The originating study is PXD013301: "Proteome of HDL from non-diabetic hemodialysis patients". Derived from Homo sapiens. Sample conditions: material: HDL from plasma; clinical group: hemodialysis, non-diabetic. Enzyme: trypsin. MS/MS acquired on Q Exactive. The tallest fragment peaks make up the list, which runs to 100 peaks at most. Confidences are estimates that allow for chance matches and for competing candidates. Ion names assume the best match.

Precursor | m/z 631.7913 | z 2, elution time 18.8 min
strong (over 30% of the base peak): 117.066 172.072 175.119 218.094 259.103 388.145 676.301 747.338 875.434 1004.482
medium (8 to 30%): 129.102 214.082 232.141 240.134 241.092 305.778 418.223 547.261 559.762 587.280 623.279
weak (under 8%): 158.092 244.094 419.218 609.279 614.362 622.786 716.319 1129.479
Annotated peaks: y1 +R = 175.119, y2 +G = 232.141, y3 +W = 418.223, y4 +E = 547.261, y5 +E = 676.301, y6 +A = 747.338, y7 +K = 875.434, y8 +E = 1004.482, y9++ +N = 559.762, b2 +[Carbamidomethyl]-SN = 259.103, b3 +E = 388.145, b5 +KA = 587.280, b6 +E = 716.319, y1-NH3 = 158.092, b2-H2O = 241.092, a1 = 117.066, precursor-H2O++ = 622.786, precursor-NH3++ = 623.279, internal NE = 244.094
ID: [Carbamidomethyl]-SNEKAEEWGR
Est. probability: 90%
Alternatives: none
Modifications: carbamidomethylation on the N-terminus
Chemical formula: C52H79N17O20
Monoisotopic mass: 1261.5687 Da
Error: -0.5 ppm
Bonds covered: 9 of 9
Species: Homo sapiens
Measured neutral mass: 1261.568 Da